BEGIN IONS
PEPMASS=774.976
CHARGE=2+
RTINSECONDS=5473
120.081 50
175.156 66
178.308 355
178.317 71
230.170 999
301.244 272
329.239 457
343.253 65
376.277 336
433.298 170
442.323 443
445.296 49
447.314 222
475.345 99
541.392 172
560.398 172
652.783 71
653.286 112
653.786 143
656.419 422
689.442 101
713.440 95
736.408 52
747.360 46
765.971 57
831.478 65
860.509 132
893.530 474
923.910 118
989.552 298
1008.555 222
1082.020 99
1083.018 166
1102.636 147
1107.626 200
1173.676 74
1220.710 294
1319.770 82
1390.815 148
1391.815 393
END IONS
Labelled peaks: 376.28 [y1 +K(tmt)]; 447.31 [y2 +A]; 560.40 [y3 +I]; 689.44 [y4 +E]; 893.53 [y6 +GF]; 1008.56 [y7 +D]; 1107.63 [y8 +V]; 1220.71 [y9 +L]; 329.24 [b1 +(tmt)-V]; 442.32 [b2 +L]; 541.39 [b3 +V]; 656.42 [b4 +D]; 713.44 [b5 +G]; 860.51 [b6 +F]; 989.55 [b7 +E]; 1102.64 [b8 +I]; 1173.68 [b9 +A]; 301.24 [a1]; 765.97 [precursor-H2O(2+)]; 120.08 [imm F]; 230.17 [whole tag]
Putative peptide: (tmt)-VLVDGFEIAK(tmt)
ID confidence: 99%
Other contenders: none close
Modifications: a TMT 6/10/11-plex tag on the N-terminus and a TMT 6/10/11-plex tag on K10 | Molecular formula: C67[13C]8H123N13[15N]2O19 | Monoisotopic mass: 1547.9329 Da | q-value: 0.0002 | Stretches of unproven order: none

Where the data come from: This one is from Arabidopsis thaliana. The sample: strain: Col-4; material: seedlings; genotype: wild type; medium: half-strength Murashige and Skoog, 1% sucrose, agar; fraction: 5. Proteolytic enzyme: trypsin. Fragmentation by HCD; spectra measured on Orbitrap Fusion Lumos.